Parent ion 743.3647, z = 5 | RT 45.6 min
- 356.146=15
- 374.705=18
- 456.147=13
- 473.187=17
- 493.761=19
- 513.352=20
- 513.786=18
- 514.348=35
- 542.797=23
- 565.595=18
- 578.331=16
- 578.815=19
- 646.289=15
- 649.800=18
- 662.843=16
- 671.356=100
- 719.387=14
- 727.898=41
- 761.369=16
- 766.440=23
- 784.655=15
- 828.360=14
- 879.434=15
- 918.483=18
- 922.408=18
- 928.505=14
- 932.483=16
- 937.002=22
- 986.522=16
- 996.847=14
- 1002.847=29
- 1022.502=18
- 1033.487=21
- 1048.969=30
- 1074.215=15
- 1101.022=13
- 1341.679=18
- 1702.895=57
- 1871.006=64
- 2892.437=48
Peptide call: GDGTYSQIDTTHAHLNMPATFLWAVGYHDKPIR (0.60)
Precursor neutral mass: 3711.787 Da
Fragment ions: y4+ 513.352, y7+ 928.505, y9++ 542.797, y11++ 671.356, y12++ 727.898, y14+ 1702.895, y16+ 1871.006, y6-NH3++ 374.705, y11-NH3++ 662.843, y12-NH3++ 719.387

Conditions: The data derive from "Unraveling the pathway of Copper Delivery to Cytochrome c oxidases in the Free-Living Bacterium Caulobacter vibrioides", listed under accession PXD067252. In terms of species, the sample is from Caulobacter vibrioides NA1000. Sample details: strain: NA1000; material: whole cells. Proteins were cut into peptides with trypsin. MS used: timsTOF Pro.